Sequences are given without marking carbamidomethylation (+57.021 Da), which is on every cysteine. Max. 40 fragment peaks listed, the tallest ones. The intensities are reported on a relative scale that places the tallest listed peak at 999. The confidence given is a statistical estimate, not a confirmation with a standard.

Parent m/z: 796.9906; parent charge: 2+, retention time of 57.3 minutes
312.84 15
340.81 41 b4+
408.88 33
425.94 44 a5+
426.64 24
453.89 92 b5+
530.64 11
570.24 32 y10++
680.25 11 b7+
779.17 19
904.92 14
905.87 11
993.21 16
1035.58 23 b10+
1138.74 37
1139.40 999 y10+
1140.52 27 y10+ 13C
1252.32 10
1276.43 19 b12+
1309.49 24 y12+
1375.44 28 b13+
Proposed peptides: {"IGLGIPELLEQIVAK": "99%"}
Mods: none
Formula: C74H129N17O21
Mass error: +7.4 ppm
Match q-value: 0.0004
Organism: Trichococcus patagoniensis

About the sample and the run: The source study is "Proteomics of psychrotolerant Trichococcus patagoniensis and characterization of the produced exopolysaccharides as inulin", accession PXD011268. Organism: Trichococcus patagoniensis. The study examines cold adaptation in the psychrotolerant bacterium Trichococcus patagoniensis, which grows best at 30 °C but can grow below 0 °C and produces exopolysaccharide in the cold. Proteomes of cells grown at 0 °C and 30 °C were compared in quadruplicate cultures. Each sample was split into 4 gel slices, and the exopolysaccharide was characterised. Recorded for this sample: strain: DSM 18806T; material: cells; treatment: growth at 0 °C; extract: French press lysate, in-gel tryptic digest; fraction: gel slice b. The proteins underwent trypsin digestion. MS/MS on LTQ Orbitrap, fragmentation by CID. Expect fragment mass errors of up to 0.5 m/z.